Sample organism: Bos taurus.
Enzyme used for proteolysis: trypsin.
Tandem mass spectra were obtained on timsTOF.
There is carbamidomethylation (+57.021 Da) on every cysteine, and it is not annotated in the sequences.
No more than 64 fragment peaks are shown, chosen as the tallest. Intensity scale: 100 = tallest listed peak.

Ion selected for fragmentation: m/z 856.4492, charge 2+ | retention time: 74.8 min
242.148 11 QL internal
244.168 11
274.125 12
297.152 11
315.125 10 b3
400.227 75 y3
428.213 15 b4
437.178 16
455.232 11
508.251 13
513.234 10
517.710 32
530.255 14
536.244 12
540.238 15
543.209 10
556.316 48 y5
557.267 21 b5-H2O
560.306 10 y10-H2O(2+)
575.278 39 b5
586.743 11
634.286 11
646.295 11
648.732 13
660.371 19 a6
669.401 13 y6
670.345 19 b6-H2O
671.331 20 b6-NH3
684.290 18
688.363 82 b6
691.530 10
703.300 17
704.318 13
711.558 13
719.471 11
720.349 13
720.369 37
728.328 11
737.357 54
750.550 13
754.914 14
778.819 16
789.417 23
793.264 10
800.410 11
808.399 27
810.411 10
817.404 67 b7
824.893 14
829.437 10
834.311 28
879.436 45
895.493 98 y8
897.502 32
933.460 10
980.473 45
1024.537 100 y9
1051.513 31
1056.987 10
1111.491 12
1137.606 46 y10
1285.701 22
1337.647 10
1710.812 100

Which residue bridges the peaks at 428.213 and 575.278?
It works out to 147.065, which fits phenylalanine (F) (residue mass 147.068).

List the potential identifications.
GEQLFLEPELGVPQR [99%]

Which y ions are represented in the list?
y3, y5, y6, y8, y9 and y10.

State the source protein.
Sphingomyelin phosphodiesterase 4 (SMPD4, F1MBU2), residues 525 to 539.

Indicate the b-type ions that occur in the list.
b3, b4, b5, b6 and b7.